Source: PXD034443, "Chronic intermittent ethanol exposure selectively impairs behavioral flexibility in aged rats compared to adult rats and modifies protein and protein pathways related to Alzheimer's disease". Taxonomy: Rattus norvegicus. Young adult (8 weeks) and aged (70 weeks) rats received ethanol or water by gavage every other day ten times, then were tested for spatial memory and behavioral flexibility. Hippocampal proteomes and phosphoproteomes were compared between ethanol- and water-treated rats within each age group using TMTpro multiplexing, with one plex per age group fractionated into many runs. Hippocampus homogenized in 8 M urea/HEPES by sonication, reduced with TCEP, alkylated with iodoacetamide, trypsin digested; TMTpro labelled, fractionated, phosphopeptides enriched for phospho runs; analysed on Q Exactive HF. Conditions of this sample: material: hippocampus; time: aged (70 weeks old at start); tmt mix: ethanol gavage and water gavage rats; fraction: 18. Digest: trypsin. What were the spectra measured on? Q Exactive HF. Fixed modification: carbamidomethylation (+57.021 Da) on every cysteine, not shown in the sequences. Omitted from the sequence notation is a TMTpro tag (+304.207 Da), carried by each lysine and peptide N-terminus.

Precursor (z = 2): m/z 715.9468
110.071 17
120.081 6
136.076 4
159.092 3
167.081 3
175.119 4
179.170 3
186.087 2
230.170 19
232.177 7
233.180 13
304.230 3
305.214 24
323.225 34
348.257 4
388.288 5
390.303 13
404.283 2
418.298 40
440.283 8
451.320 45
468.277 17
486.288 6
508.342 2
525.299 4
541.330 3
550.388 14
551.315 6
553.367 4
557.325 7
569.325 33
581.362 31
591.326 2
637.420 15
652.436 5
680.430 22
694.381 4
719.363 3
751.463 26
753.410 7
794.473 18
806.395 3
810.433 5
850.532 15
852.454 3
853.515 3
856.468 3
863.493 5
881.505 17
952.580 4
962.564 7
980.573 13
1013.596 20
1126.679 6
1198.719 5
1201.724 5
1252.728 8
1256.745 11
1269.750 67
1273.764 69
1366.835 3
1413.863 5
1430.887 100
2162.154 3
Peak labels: y1 +K 451.32, y2 +V 550.39, y3 +S 637.42, y4 +N 751.46, y5 +V 850.53, y6 +Y 1013.60, b1 +L 418.30, b2 +Y 581.36, b3 +V 680.43, b4 +N 794.47, b5 +S 881.51, b6 +V 980.57, b5-H2O 863.49, b6-H2O 962.56, a1 390.30, a2 553.37, a3 652.44, a5 853.52, a6 952.58, precursor 1430.89, imm Y 136.08, cleaved tag 305.21
Candidates:
#1 LYVNSVK - 0.99
Modifications: only the fixed ones
Formula: C54[13C]14H113N11[15N]4O17
Calculated mass: 1429.8790 Da
Matched intensity: 51%
Bonds covered: 6 of 6
From protein: TIAM Rac1 associated GEF 1 (Tiam1, A0ABK0LCY7)
Location: 891-897
Protein's organism: Rattus norvegicus